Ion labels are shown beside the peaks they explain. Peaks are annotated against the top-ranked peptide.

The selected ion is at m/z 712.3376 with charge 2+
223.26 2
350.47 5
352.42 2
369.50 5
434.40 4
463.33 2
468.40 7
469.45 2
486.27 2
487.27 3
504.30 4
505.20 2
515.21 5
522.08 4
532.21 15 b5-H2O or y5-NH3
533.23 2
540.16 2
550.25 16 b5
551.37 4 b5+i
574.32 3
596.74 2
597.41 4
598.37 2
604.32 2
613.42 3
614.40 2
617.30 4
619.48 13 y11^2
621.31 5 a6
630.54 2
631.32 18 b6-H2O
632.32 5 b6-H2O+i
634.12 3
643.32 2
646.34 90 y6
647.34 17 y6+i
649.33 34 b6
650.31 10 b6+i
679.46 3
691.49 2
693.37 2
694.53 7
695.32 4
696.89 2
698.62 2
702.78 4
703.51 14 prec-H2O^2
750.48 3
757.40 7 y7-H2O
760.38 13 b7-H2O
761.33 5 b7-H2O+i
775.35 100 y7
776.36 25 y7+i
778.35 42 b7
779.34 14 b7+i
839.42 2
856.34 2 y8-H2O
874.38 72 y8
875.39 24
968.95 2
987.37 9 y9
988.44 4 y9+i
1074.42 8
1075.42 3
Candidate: GEYSLVEPDGTTR, 0.99
Molecular formula: C60H94N16O24
Mass error: -1.4 ppm
Explained intensity: 78%
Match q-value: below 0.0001
Protein match: Cuticular protein (BEMITA_LOCUS6247, A0A9P0G4X8)
Position in protein: 103-115
Species: Bemisia tabaci
Precursor neutral mass: 1422.661 Da

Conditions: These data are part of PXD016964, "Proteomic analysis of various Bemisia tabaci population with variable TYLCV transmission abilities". Sample organism: Bemisia tabaci. Sample conditions: material: whole adult insects; medium: cotton seedlings. The sample was digested using trypsin. Acquired on LTQ Orbitrap Velos. Fragments were measured at unit resolution, so match them within 0.5 m/z.